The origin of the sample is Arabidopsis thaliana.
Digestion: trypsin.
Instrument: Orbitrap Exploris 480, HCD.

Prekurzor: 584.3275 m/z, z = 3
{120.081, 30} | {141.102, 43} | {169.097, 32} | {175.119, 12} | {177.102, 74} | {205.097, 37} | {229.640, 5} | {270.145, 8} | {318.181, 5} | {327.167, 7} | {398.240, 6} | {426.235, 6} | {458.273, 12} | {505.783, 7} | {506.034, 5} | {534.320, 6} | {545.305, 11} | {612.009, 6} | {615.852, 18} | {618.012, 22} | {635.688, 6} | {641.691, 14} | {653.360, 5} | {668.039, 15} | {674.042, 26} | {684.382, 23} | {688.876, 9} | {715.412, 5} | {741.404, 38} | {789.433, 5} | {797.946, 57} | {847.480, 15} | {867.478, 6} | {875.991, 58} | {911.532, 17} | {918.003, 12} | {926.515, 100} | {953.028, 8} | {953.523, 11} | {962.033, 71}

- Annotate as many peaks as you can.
  175.119 [y1] | 229.640 [y4 2+] | 458.273 [y4] | 534.320 [y10 2+] | 545.305 [y5] | 615.852 [y11 2+] | 684.382 [y12 2+] | 715.412 [y7] | 741.404 [y13 2+] | 789.433 [y14-NH3 2+] | 797.946 [y14 2+] | 847.480 [y15 2+] | 875.991 [precursor 2+] | 911.532 [y9]

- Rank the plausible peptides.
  {"GVLNHYRPVAVSPSVR": 0.99}

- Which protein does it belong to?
  Methylcrotonoyl-CoA carboxylase subunit alpha, mitochondrial (MCCA, Q42523), residues 390 to 405 (other genes whose proteins hold it: 2).